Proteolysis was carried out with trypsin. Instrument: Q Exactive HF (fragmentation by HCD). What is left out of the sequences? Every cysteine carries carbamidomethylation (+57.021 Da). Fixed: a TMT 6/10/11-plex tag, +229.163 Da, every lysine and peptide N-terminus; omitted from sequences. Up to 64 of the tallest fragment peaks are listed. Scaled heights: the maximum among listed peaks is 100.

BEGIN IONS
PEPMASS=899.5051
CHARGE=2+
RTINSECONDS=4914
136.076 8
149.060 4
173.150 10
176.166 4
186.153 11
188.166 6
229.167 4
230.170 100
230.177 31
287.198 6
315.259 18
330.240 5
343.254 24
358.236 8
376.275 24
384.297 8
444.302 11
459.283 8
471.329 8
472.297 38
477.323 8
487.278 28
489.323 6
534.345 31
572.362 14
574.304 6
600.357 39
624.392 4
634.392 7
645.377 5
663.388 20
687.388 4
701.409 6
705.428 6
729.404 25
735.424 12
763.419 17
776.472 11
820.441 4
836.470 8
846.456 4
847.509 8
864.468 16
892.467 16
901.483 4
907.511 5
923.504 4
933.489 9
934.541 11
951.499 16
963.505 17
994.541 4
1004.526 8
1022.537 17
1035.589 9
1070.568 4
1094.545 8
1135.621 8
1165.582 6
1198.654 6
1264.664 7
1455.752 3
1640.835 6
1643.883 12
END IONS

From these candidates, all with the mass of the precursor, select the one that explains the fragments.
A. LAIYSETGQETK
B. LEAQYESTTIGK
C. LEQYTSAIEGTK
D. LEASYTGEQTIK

Best fit: C
A count of matched b and y ions gives 4 for A, 5 for B, 19 for C and 6 for D.

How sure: 99%
Ions assigned: 136.076 = Imm-Y, 230.170 = cleaved tag, 315.259 = a(1), 343.254 = b(1), 376.275 = y(1), 444.302 = a(2), 472.297 = b(2), 477.323 = y(2), 534.345 = y(3), 572.362 = a(3), 600.357 = b(3), 645.377 = y(4)-H2O, 663.388 = y(4), 735.424 = a(4), 763.419 = b(4), 776.472 = y(5), 836.470 = a(5), 846.456 = b(5)-H2O, 847.509 = y(6), 864.468 = b(5), 923.504 = a(6), 933.489 = b(6)-H2O, 934.541 = y(7), 951.499 = b(6), 994.541 = a(7), 1004.526 = b(7)-H2O, 1022.537 = b(7), 1035.589 = y(8), 1135.621 = b(8), 1198.654 = y(9), 1264.664 = b(9), 1455.752 = y(11)